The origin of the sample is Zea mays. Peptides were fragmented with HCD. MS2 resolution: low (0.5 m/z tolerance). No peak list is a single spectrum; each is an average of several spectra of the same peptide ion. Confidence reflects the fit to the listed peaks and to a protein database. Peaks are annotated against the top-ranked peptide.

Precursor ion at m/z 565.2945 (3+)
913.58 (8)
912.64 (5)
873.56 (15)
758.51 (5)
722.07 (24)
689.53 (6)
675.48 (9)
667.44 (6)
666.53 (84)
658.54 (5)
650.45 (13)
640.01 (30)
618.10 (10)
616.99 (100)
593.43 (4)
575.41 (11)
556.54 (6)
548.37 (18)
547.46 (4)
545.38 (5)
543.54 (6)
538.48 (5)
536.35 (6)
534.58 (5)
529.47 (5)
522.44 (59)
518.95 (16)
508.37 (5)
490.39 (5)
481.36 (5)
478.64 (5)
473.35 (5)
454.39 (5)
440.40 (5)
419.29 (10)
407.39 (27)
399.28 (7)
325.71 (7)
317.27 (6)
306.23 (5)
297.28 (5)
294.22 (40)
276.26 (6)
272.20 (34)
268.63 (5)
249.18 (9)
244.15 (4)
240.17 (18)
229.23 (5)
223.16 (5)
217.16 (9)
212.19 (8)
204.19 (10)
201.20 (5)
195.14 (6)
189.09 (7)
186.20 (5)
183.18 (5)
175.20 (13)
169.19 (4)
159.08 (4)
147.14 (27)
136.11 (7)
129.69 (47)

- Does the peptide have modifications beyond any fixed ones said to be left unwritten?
  Yes, the peptide has carbamidomethylation on C8.

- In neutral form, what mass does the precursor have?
  The m/z less the proton mass (1.00728), all multiplied by 3, is 1692.862 Da.

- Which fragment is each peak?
  147.14 -> y1, 204.19 -> y2, 317.27 -> y3, 545.38 -> y5, 658.54 -> y6, 536.35 -> b4, 593.43 -> b5, 650.45 -> b6, 518.95 -> b9²⁺, 640.01 -> b11²⁺, 689.53 -> b12²⁺, 186.20 -> y2-H2O, 575.41 -> b10²⁺ or b5-H2O

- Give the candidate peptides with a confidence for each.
  RLEHGGPC[+57.0215]ELEVLGK
Chance of being right: 99%